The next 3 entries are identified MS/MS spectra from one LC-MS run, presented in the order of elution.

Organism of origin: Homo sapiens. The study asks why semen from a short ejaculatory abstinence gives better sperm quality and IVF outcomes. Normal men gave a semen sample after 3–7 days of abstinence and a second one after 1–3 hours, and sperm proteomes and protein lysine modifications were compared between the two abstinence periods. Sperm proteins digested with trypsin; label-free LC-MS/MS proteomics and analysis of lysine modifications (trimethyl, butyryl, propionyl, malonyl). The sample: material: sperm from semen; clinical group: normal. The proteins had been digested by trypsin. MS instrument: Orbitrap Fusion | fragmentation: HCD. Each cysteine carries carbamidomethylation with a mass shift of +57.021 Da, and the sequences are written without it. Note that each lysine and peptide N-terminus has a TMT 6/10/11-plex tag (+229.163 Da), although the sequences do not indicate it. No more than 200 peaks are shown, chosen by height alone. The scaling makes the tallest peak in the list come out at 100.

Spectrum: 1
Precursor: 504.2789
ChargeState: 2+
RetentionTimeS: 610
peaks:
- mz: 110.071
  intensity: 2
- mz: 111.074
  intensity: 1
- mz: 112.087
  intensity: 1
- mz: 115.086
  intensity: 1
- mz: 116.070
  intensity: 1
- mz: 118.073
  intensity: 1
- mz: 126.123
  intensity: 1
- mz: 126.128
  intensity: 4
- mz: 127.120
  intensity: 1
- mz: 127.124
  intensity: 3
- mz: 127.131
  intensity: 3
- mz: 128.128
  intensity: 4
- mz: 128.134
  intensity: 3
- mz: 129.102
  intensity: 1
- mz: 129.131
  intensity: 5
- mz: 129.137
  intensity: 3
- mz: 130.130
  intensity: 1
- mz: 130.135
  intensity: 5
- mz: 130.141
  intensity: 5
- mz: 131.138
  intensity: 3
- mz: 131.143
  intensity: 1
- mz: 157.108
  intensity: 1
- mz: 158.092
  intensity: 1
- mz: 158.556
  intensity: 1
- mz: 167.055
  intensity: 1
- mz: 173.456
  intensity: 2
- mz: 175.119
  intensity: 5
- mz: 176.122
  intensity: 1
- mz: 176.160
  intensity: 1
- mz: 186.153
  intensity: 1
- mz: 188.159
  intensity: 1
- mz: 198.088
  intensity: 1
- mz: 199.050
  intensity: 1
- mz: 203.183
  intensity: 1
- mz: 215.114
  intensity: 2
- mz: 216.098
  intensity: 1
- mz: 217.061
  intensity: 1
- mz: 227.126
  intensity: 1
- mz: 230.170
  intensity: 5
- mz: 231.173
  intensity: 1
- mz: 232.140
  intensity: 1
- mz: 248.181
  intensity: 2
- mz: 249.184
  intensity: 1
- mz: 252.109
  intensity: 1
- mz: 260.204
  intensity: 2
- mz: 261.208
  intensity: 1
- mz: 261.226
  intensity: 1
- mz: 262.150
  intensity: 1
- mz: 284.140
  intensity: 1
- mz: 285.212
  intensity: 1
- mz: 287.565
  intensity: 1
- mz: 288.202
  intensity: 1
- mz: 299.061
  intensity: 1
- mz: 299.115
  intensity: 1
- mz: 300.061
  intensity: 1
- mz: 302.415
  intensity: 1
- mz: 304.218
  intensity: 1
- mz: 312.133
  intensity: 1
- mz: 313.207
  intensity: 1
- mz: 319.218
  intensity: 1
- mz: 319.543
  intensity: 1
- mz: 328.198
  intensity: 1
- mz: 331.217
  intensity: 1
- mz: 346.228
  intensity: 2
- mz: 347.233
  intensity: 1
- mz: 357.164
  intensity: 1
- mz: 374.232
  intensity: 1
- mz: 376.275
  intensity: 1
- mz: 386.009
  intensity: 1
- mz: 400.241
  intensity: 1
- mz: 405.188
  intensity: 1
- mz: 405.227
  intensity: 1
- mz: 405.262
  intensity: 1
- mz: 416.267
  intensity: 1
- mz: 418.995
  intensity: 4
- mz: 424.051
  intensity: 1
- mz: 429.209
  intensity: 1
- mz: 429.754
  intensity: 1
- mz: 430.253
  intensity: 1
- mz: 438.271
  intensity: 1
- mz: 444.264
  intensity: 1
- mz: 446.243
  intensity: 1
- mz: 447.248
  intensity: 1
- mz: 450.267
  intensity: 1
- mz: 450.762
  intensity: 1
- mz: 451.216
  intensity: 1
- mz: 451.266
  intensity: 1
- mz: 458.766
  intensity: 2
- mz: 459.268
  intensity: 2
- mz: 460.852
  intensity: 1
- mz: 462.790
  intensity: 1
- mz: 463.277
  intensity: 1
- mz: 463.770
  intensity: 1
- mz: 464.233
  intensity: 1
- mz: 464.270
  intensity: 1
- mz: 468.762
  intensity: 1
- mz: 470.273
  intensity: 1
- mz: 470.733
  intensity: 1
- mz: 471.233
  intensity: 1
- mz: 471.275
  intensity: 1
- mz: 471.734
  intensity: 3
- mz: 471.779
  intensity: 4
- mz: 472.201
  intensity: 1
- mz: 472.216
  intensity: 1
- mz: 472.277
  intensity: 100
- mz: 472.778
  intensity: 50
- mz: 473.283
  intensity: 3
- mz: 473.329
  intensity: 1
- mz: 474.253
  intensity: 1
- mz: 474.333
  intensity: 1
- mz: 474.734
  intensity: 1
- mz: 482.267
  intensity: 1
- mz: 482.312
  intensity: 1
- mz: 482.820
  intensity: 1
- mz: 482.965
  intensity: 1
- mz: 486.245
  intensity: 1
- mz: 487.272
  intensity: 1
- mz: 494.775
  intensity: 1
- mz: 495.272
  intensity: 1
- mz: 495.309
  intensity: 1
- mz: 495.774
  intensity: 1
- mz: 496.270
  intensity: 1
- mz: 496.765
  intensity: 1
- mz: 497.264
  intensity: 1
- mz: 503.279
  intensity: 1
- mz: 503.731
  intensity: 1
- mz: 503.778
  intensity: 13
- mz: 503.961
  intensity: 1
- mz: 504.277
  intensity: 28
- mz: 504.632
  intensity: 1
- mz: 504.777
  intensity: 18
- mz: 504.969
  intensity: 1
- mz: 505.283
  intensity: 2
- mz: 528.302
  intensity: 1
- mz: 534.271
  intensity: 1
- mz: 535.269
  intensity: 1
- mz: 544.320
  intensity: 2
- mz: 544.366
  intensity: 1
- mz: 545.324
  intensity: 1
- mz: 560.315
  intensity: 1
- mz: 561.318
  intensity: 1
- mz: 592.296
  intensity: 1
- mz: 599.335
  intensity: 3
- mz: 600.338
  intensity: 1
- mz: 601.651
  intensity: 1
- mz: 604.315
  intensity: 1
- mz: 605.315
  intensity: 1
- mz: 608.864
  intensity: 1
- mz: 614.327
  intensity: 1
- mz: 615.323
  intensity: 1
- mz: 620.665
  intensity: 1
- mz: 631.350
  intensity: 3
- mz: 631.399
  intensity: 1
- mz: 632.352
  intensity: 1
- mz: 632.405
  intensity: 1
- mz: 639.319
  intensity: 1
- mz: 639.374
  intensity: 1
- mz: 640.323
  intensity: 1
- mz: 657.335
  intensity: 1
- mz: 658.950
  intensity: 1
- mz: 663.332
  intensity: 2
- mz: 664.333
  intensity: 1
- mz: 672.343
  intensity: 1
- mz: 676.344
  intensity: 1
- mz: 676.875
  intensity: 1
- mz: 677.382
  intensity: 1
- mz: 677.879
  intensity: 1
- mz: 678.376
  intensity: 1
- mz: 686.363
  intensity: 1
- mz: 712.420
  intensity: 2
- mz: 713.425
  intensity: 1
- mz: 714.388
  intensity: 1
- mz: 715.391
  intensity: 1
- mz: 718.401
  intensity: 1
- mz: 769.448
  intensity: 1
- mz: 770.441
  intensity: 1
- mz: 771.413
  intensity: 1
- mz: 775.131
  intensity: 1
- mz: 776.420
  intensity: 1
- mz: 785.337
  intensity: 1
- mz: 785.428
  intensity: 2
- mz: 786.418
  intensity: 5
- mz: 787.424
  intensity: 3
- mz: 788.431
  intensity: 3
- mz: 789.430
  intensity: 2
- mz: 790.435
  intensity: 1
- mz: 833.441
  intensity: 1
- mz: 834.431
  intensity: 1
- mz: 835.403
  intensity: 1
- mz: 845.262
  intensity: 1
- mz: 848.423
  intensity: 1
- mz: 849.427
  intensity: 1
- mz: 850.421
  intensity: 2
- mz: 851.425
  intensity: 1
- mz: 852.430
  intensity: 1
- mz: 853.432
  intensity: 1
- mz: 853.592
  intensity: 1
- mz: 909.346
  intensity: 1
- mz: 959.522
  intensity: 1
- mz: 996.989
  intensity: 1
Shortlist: {"M[+15.9949]SQALGR": "90%"}
Share of listed intensity explained: 69% | From protein: ATP-binding cassette sub-family D member 3 (ABCD3, P28288) | Protein's organism: Homo sapiens | Neutral mass: 1006.543 Da
Explained peaks: 472.28: p-CH4SO++; 472.78: p-CH4SO++ isotope; 504.28: p++; 504.78: p++ isotope; 130.14: tag reporter; 230.17: cleaved tag; 129.13: tag reporter; 175.12: y1; 130.14: tag reporter; 128.13: tag reporter; 126.13: tag reporter; 131.14: tag reporter; 129.14: tag reporter; 599.34: b4-CH4SO; 127.12: tag reporter; 128.13: tag reporter; 631.35: y6; 473.28: p-CH4SO++ 2nd isotope; 127.13: tag reporter; 544.32: y5; 712.42: b5-CH4SO; 663.33: b4; 215.11: y2-NH3; 505.28: p++ 2nd isotope; 158.09: y1-NH3; 592.30: b3; 632.35: y6 isotope; 400.24: b2-CH4SO; 495.27: p-H2O++; 833.44: b6; 776.42: b5; 600.34: b4-CH4SO isotope; 112.09: imm. R-NH3; 713.43: b5-CH4SO isotope; 614.33: y6-NH3; 328.20: y3-NH3; 545.32: y5 isotope; 495.77: p-H2O++ isotope; 231.17: cleaved tag isotope; 131.14: tag reporter; 232.14: y2; 464.23: b2; 176.12: y1 isotope; 157.11: y1-H2O; 130.13: tag reporter; 126.12: tag reporter; 664.33: b4 isotope; 127.12: tag reporter

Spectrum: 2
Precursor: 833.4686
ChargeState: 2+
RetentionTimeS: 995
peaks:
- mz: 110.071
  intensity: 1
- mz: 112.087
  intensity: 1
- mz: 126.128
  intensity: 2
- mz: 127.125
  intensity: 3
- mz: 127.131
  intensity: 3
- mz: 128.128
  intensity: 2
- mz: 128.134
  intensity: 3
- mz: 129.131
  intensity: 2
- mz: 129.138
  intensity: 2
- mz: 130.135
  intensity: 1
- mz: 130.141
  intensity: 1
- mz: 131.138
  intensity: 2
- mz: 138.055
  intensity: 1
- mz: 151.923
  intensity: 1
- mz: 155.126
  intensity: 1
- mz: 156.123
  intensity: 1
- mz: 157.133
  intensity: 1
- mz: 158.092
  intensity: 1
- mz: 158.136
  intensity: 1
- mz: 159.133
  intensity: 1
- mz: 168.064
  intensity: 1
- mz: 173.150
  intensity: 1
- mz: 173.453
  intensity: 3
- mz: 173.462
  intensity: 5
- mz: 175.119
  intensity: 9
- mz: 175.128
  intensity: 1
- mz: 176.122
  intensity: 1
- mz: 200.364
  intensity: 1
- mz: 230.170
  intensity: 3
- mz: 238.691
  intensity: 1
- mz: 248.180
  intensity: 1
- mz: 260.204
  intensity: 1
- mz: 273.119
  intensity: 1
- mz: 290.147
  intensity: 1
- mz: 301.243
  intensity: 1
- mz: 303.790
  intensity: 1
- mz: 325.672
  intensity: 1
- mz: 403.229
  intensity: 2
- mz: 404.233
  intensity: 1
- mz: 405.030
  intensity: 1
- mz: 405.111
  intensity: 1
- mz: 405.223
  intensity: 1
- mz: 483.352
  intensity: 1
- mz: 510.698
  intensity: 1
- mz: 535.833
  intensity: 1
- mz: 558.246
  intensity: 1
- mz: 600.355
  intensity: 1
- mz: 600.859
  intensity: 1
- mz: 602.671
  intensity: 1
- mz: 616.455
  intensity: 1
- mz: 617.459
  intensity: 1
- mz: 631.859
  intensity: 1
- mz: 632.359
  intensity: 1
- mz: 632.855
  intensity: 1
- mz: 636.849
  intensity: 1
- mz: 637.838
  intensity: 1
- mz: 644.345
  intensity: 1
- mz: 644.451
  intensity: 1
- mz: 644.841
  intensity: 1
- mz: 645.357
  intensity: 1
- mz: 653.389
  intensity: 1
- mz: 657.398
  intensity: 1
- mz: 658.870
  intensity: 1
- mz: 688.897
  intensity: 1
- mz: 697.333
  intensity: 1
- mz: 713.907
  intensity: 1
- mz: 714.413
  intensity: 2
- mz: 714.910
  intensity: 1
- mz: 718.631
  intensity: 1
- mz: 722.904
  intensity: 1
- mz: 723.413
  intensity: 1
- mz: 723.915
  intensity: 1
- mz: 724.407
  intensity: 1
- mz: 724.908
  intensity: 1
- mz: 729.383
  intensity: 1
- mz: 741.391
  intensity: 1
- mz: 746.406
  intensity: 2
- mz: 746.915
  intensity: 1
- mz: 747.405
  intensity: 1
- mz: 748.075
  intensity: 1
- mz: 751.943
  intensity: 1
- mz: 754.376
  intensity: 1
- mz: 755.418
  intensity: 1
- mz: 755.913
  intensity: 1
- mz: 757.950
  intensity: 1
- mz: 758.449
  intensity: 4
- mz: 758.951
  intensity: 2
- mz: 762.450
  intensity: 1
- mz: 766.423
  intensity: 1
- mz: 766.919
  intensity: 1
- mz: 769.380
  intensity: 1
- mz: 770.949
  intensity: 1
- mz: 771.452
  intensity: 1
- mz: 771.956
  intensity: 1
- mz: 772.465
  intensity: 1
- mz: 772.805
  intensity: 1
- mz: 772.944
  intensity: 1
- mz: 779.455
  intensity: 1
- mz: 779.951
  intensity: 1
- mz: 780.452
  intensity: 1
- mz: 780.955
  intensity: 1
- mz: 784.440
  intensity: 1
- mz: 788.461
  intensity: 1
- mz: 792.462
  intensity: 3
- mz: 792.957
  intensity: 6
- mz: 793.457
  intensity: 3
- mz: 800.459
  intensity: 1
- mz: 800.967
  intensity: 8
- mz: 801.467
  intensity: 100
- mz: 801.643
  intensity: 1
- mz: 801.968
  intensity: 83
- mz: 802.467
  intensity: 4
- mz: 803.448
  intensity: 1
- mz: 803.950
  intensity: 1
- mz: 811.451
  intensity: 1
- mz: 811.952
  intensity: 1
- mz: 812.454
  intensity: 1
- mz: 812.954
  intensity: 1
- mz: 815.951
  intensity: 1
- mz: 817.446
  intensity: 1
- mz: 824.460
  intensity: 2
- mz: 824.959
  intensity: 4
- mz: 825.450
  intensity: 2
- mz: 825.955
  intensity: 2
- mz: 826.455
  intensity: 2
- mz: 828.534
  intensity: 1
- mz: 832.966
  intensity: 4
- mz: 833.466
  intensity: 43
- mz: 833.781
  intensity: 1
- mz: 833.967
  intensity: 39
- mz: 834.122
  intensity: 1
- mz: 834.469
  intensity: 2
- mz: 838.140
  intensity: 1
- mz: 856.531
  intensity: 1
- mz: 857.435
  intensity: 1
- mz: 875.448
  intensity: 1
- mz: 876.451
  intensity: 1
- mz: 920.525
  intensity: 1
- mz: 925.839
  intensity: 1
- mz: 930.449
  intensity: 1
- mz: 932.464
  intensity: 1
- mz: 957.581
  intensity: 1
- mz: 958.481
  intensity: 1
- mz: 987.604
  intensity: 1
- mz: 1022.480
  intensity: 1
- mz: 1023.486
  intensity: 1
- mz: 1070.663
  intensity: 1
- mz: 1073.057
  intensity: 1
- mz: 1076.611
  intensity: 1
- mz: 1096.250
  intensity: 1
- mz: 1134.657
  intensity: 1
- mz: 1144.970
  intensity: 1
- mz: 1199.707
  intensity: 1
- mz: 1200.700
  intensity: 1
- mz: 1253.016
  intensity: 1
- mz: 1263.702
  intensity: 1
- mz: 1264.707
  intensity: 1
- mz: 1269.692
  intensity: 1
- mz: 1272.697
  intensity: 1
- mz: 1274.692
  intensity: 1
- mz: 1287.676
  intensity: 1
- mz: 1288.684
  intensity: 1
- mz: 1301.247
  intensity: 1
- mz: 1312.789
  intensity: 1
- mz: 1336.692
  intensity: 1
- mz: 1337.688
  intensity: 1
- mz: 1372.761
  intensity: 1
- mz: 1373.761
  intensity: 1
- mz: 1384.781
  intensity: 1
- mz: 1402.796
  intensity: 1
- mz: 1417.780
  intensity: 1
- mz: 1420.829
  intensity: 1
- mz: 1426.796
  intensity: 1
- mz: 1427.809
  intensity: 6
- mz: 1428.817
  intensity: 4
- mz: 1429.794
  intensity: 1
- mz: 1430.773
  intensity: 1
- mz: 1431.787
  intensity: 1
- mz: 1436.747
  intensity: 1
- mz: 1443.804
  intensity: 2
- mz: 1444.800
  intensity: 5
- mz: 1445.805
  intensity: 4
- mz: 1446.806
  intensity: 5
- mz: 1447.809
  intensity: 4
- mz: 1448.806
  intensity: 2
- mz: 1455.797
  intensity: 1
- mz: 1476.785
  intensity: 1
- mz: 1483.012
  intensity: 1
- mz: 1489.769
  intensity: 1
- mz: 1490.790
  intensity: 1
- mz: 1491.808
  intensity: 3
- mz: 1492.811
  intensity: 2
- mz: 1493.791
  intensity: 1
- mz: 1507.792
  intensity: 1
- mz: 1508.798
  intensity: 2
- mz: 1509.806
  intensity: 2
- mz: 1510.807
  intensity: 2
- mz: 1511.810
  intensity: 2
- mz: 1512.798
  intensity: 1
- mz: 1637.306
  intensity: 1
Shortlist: {"GKM[+15.9949]ETLEIDR": "90%"}
Share of listed intensity explained: 73% | From protein: Tektin-2 (TEKT2, Q9UIF3) | Protein's organism: Homo sapiens | Neutral mass: 1664.923 Da
Explained peaks: 801.47: p-CH4SO++; 801.97: p-CH4SO++ isotope; 833.47: p++; 833.97: p++ isotope; 175.12: y1; 1427.81: b9-CH4SO; 824.96: p-NH3++; 1428.82: b9-CH4SO isotope; 802.47: p-CH4SO++ 2nd isotope; 128.13: tag reporter; 127.13: tag reporter; 127.13: tag reporter; 230.17: cleaved tag; 1491.81: b9; 824.46: p-H2O++; 834.47: p++ 2nd isotope; 746.41: y6; 129.14: tag reporter; 129.13: tag reporter; 1492.81: b9 isotope; 131.14: tag reporter; 128.13: tag reporter; 126.13: tag reporter; 403.23: y3; 130.14: tag reporter; 1199.71: b7-CH4SO; 616.46: a2; 130.14: tag reporter; 1200.70: b7-CH4SO isotope; 747.41: y6 isotope; 1263.70: b7; 856.53: b4-CH4SO; 644.45: b2; 875.45: y7; 645.36: y5; 632.36: b7++; 920.53: b4; 729.38: y6-NH3; 1070.66: b6-CH4SO; 958.48: y8-CH4SO; 632.86: b7++ isotope; 1312.79: b8-CH4SO; 112.09: imm. R-NH3; 957.58: b5-CH4SO; 1264.71: b7 isotope; 857.44: y7-H2O; 158.09: y1-NH3; 404.23: y3 isotope; 876.45: y7 isotope; 617.46: a2 isotope; 688.90: b8++; 273.12: y2-NH3; 1022.48: y8; 290.15: y2; 176.12: y1 isotope; 1023.49: y8 isotope; 1134.66: b6

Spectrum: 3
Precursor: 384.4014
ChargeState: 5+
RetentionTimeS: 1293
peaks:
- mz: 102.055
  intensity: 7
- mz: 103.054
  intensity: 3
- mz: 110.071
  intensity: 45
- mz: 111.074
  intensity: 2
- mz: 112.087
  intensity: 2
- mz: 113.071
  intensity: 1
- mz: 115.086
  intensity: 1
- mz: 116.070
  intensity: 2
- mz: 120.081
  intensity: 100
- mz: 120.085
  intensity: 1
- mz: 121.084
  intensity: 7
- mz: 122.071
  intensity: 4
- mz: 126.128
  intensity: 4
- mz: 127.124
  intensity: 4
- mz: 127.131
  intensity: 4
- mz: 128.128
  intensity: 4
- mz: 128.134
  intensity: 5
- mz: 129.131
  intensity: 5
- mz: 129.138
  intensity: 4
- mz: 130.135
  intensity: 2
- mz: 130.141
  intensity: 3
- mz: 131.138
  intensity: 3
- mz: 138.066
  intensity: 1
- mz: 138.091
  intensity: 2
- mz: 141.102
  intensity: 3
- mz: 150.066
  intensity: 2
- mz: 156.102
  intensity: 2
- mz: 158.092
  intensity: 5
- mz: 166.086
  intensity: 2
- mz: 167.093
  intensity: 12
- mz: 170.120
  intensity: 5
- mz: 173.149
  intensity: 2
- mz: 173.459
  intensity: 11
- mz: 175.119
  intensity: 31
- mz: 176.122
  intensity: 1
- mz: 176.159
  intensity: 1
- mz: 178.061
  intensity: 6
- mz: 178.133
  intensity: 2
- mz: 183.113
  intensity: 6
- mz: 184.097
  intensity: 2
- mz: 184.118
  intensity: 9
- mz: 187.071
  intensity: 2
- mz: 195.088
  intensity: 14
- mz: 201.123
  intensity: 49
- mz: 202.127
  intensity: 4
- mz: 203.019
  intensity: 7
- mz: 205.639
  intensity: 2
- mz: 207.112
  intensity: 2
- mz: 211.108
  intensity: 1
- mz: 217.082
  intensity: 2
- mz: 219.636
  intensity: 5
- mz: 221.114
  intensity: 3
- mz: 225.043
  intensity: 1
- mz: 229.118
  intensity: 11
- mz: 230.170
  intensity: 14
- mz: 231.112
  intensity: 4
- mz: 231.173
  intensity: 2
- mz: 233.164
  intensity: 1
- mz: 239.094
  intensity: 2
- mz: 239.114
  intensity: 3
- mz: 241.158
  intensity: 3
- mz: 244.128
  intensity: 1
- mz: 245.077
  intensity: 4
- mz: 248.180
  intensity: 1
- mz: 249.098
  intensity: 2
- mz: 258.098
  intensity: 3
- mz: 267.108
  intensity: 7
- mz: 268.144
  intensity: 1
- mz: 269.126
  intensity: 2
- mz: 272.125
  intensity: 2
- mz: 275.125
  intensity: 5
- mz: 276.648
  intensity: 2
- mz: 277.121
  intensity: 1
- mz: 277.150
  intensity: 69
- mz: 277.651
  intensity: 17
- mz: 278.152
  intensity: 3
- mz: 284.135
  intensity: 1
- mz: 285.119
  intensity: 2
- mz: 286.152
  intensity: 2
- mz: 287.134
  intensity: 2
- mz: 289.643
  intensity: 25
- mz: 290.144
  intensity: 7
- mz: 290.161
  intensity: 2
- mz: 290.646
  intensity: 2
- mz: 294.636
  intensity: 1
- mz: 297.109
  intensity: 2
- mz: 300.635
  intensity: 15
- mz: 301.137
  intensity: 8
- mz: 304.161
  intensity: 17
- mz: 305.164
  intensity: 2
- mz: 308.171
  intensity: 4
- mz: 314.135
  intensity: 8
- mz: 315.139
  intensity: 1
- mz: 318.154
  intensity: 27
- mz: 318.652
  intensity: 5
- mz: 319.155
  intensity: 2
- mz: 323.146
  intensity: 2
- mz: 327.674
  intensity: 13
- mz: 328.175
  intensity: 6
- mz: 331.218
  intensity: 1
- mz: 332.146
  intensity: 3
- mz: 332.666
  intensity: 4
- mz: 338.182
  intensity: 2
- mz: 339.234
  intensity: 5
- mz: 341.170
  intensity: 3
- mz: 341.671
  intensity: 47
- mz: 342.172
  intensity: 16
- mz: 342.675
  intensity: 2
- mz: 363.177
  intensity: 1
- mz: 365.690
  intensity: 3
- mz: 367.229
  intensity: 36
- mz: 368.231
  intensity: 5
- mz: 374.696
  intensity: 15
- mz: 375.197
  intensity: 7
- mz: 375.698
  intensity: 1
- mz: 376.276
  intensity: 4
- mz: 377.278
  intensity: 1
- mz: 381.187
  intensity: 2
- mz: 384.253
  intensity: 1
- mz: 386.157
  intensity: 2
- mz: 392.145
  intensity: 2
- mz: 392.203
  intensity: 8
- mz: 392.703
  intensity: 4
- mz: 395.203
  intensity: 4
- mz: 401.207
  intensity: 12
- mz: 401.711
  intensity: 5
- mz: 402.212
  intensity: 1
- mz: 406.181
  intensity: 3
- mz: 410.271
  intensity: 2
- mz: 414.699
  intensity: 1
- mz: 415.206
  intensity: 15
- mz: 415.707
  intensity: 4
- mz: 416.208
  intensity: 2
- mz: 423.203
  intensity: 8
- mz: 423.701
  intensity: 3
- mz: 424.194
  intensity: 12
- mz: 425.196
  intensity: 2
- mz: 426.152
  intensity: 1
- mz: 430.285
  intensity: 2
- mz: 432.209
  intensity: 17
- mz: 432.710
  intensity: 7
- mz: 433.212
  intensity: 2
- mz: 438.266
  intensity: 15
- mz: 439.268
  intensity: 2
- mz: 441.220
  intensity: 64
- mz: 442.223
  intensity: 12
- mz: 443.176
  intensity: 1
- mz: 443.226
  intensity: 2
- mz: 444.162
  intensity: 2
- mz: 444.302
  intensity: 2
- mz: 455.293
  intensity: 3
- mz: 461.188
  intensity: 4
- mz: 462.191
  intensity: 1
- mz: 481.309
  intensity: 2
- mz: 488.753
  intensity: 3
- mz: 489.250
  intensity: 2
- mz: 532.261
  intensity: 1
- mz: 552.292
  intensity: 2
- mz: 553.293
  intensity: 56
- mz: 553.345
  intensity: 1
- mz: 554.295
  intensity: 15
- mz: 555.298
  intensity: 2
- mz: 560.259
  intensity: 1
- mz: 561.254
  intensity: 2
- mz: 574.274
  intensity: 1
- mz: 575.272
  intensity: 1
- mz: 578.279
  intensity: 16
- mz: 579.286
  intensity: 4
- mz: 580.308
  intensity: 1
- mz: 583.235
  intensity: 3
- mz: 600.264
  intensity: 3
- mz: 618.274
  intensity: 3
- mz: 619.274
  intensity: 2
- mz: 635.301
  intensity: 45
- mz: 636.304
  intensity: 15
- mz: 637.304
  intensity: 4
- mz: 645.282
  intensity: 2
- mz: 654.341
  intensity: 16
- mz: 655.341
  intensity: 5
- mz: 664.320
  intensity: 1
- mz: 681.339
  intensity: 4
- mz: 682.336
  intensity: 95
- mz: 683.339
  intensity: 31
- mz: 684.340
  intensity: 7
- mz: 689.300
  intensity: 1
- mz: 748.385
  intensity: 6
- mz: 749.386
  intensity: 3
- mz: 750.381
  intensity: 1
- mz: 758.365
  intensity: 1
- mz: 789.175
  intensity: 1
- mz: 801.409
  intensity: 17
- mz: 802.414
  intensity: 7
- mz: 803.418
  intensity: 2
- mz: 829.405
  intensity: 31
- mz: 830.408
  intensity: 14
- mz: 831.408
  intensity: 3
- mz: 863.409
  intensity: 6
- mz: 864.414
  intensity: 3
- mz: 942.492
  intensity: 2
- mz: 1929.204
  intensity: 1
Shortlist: {"HADEFLLDLGHHER": "99%"}
Share of listed intensity explained: 83% | From protein: Alpha-(1,6)-fucosyltransferase (FUT8, Q9BYC5) | Protein's organism: Homo sapiens | Neutral mass: 1916.971 Da
Explained peaks: 120.08: imm. F; 682.34: b4; 277.15: b3++; 441.22: y3; 553.29: b3; 201.12: internal LD-CO; 341.67: b4++; 110.07: imm. H; 635.30: y5; 367.23: b1; 683.34: b4 isotope; 175.12: y1; 829.41: b5; 318.15: y5++; 289.64: y4++; 277.65: b3++ isotope; 432.21: y7++; 801.41: a5; 304.16: y2; 654.34: a4; 342.17: b4++ isotope; 578.28: y4; 636.30: y5 isotope; 374.70: y6++; 554.30: b3 isotope; 415.21: b5++; 438.27: b2; 830.41: b5 isotope; 195.09: internal GH; 230.17: cleaved tag; 442.22: y3 isotope; 424.19: y3-NH3; 167.09: internal GH-CO; 229.12: internal LD; 184.12: b1++; 432.71: y7++ isotope; 375.20: y6++ isotope; 267.11: internal HE; 802.41: a5 isotope; 290.14: y4++ isotope; 121.08: imm. F isotope; 102.06: imm. E; 684.34: b4 2nd isotope; 748.39: y6; 863.41: y7; 318.65: y5++ isotope; 368.23: b1 isotope; 339.23: a1; 158.09: y1-NH3; 128.13: tag reporter; 129.13: tag reporter; 219.64: b2++; 655.34: a4 isotope; 275.13: internal HH; 126.13: tag reporter; 202.13: internal LD-CO isotope; 579.29: y4 isotope; 415.71: b5++ isotope; 129.14: tag reporter; 245.08: internal DE; 332.67: b4-H2O++; 127.12: tag reporter; 637.30: y5 2nd isotope; 128.13: tag reporter; 461.19: internal GHHE; 308.17: internal LGH; 127.13: tag reporter; 332.15: internal GHH; 221.11: y3++; 131.14: tag reporter; 831.41: b5 2nd isotope; 278.15: b3++ 2nd isotope; 618.27: y5-NH3; 239.11: internal HE-CO; 130.14: tag reporter; 488.75: y8++; 365.69: y6-H2O++; 864.41: y7 isotope; 749.39: y6 isotope; 425.20: y3-NH3 isotope; 439.27: b2 isotope; 286.15: y2-H2O; 342.68: b4++ 2nd isotope; 287.13: y2-NH3; 555.30: b3 2nd isotope; 249.10: internal HE-H2O; 290.65: y4++ 2nd isotope; 416.21: b5++ 2nd isotope; 111.07: imm. H isotope; 112.09: imm. R-NH3; 489.25: y8++ isotope; 433.21: y7++ 2nd isotope; 561.25: y4-NH3; 187.07: internal AD; 443.23: y3 2nd isotope; 231.17: cleaved tag isotope; 410.27: a2; 319.16: y5++ 2nd isotope; 130.14: tag reporter; 305.16: y2 isotope; 217.08: internal DE-CO; 942.49: b6; 803.42: a5 2nd isotope; 619.27: y5-NH3 isotope; 392.15: internal DEF; 176.12: y1 isotope; 277.12: internal EF; 462.19: internal GHHE isotope; 268.14: b3-H2O++; 375.70: y6++ 2nd isotope; 664.32: b4-H2O